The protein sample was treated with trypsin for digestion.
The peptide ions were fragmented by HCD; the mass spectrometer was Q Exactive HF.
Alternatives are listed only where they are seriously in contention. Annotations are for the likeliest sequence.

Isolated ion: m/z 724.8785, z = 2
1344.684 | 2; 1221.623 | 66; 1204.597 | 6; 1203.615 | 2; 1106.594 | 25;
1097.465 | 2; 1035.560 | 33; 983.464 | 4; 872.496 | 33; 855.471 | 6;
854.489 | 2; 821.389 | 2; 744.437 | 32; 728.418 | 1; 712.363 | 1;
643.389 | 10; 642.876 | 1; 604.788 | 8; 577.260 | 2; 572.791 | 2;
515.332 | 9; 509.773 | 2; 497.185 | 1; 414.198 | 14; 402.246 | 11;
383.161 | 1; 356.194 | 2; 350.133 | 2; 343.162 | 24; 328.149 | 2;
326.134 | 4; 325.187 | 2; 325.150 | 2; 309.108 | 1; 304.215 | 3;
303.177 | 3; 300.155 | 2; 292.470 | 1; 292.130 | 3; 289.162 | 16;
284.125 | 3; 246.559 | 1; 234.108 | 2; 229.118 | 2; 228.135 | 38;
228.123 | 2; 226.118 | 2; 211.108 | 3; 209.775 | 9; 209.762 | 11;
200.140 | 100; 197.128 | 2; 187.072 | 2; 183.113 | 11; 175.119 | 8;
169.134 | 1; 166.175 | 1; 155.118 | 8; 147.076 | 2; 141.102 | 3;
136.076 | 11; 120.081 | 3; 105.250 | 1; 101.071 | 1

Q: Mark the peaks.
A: {"175.12": "y1+ +R", "289.16": "y2+ +N", "402.25": "y3+ +I", "515.33": "y4+ +L", "643.39": "y5+ +Q", "744.44": "y6+ +T", "872.50": "y7+ +Q", "1035.56": "y8+ +Y", "1106.59": "y9+ +A", "1221.62": "y10+ +D", "228.14": "b2+ +NI", "343.16": "b3+ +D", "414.20": "b4+ +A", "577.26": "b5+ +Y", "854.49": "y7-H2O+", "855.47": "y7-NH3+", "509.77": "y8-NH3++", "1203.62": "y10-H2O+", "1204.60": "y10-NH3+", "211.11": "b2-NH3+", "325.15": "b3-H2O+", "326.13": "b3-NH3+", "200.14": "a2+", "187.07": "internal-DA", "229.12": "internal-ID", "292.13": "internal-YQ", "300.16": "internal-IDA", "350.13": "internal-DAY", "101.07": "immonium Q", "136.08": "immonium Y"}

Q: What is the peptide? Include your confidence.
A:
1. NIDAYQTQLINR 99%

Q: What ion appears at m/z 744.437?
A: The peak at m/z 744.437 comes from y6+, that is, the last 6 residues (TQLINR), charge 1+.

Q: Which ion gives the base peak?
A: The ion a2+ accounts for m/z 200.140: the first 2 residues (NI), charge 1+, minus CO.

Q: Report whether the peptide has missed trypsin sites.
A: There are none.

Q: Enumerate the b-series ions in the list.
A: b2, b3, b4 and b5.